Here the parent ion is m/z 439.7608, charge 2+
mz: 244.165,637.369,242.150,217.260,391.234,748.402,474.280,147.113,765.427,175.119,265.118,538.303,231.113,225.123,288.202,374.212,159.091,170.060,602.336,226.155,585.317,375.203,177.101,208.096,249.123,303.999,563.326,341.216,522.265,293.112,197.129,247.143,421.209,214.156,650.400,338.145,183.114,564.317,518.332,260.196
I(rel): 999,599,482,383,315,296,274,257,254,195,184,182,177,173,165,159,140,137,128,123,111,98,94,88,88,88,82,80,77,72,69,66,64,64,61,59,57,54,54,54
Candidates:
  IQVFFPK - 99%
Modifications: none
Elemental formula: C45H67N9O9
Calculated mass: 877.5062 Da
Precursor mass error: +1.0 ppm
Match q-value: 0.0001
From protein: Treacle ribosome biosis factor 1 (TCOF1, E1BHU1)
Position in protein: 375-381
Species: Bos taurus
Residues whose order the peaks leave open: none
Identified fragments:
| m/z | ion |
|---|---|
| 147.11 | y1 |
| 214.16 | a2 |
| 225.12 | b2-NH3 |
| 226.16 | y2-H2O |
| 242.15 | b2 |
| 244.17 | y2 |
| 247.14 | int. VF |
| 341.22 | b3 |
| 375.20 | int. QVF |
| 391.23 | y3 |
| 538.30 | y4 |
| 637.37 | y5 |
| 748.40 | y6-NH3 |
| 765.43 | y6 |

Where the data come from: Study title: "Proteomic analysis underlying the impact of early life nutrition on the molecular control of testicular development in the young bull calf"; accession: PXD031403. The biological material was derived from Bos taurus. Recorded for this sample: material: testes parenchyma. Digested with trypsin. Data were collected with HCD fragmentation on Q Exactive.